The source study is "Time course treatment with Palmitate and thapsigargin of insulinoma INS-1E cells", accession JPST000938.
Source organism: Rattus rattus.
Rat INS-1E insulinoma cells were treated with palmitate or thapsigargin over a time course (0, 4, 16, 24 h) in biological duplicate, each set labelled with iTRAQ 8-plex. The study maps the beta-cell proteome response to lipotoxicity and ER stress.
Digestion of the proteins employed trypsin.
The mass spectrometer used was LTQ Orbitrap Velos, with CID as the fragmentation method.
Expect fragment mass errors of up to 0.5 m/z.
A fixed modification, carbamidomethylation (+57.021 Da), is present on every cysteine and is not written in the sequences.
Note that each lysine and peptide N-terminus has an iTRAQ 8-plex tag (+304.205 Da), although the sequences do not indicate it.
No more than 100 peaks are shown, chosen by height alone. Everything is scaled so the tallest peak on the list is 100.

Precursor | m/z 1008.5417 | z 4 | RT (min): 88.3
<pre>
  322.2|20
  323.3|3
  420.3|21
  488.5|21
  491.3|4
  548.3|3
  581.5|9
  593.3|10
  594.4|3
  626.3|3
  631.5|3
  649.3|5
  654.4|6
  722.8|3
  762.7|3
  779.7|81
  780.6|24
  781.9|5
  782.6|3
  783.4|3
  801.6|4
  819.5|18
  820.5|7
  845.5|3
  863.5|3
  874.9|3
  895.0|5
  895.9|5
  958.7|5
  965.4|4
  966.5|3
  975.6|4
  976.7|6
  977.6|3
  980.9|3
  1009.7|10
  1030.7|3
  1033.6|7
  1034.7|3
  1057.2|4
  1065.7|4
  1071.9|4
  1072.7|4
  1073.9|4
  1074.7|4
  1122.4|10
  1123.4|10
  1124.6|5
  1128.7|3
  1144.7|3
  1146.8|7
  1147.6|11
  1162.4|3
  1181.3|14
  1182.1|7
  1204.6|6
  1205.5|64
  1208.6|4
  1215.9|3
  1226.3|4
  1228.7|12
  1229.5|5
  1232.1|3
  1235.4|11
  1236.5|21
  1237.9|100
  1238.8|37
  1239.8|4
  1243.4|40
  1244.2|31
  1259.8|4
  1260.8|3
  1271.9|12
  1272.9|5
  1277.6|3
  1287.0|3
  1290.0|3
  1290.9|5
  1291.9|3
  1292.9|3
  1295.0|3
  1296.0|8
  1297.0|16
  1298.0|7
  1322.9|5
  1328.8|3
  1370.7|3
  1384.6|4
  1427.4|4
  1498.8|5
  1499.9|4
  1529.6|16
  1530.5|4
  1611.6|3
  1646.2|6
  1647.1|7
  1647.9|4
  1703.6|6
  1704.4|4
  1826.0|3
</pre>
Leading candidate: DAGTLTLGLLFRPEGLTSVIDLGPEADRPEAAEFR
Posterior probability: 99%
Modifications: only the fixed ones
Chemical formula: C172[13C]7H288N47[15N]O57
Calculated mass: 4030.1318 Da
Mass error: +1.5 ppm
Bonds covered: 19 of 34
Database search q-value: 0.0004
Observed mass: 4030.138 Da
Stretches of unproven order: L5-T6, F11-R12, P13-E14, G15-T17, S18-D21, L22-G23, P24-E25, A26-D27, P29-E30, A31-E33, F34-R35
Marked peaks: 322.2 y2, 593.3 y5, 819.5 y7, 975.6 y8, 488.5 y8²⁺, 581.5 y10²⁺, 779.7 y14²⁺, 1122.4 y21²⁺, 1235.4 y23²⁺, 1181.3 y33³⁺, 420.3 b1, 491.3 b2, 548.3 b3, 649.3 b4, 863.5 b6, 976.7 b7, 1033.6 b8, 1146.8 b9, 1259.8 b10, 1030.7 b17²⁺, 1237.9 b21²⁺, 1322.9 b23²⁺, 1370.7 y12-NH3, 631.5 b4-H2O, 845.5 b6-H2O, 1228.7 b21-H2O²⁺, 594.4 y5 isotope, 820.5 y7 isotope, 977.6 b7 isotope, 1034.7 b8 isotope, 1260.8 b10 isotope